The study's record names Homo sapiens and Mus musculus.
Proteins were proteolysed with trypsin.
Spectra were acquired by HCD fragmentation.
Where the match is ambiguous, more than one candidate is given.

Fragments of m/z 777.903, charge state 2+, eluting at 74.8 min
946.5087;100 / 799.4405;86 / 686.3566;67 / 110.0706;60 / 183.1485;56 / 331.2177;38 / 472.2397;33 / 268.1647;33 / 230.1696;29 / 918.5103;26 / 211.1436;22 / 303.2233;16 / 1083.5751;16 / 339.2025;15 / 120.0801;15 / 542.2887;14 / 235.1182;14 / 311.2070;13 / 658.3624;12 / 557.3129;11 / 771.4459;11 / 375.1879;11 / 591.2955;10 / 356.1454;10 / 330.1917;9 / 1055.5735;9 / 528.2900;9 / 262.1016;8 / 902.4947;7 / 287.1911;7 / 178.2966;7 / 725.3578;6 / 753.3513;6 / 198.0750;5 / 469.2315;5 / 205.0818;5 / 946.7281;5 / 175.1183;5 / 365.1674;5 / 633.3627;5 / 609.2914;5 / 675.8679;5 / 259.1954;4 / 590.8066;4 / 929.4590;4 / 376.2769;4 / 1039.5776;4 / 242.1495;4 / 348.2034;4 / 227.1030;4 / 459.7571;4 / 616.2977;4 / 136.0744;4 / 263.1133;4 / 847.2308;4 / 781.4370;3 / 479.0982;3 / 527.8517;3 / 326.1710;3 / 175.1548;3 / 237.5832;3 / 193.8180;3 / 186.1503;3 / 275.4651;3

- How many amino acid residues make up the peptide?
  The peptide has 12 residues.

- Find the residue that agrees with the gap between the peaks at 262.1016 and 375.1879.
  Gap: 113.0863 | Match: leucine or isoleucine (L/I) | Residue mass: 113.0841

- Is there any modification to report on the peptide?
  Yes. Modification list: a TMT 6/10/11-plex tag on the N-terminus.

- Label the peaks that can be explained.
  205.0818 → y2 +AD
262.1016 → y3 +G
375.1879 → y4 +L
472.2397 → y5 +P
331.2177 → b1 +(+229.16)-T
557.3129 → b3 +PE
686.3566 → b4 +E
799.4405 → b5 +L
946.5087 → b6 +F
1083.5751 → b7 +H
542.2887 → b7(2+)
675.8679 → b10(2+) +PLG
781.4370 → b5-H2O
303.2233 → a1
658.3624 → a4
771.4459 → a5
918.5103 → a6
1055.5735 → a7
183.1485 → internal-PL-CO
211.1436 → internal-PL
227.1030 → internal-PE
235.1182 → internal-HP
242.1495 → internal-LGA
268.1647 → internal-PLG
339.2025 → internal-PLGA
348.2034 → internal-HPL
356.1454 → internal-PEE
469.2315 → internal-PEEL
616.2977 → internal-PEELF
753.3513 → internal-PEELFH
110.0706 → imm H
120.0801 → imm F
230.1696 → intact tag

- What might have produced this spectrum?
  1. (+229.16)-TPEELFHPLGAD	99%

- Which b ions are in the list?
  b1, b3, b4, b5, b6, b7 and b10.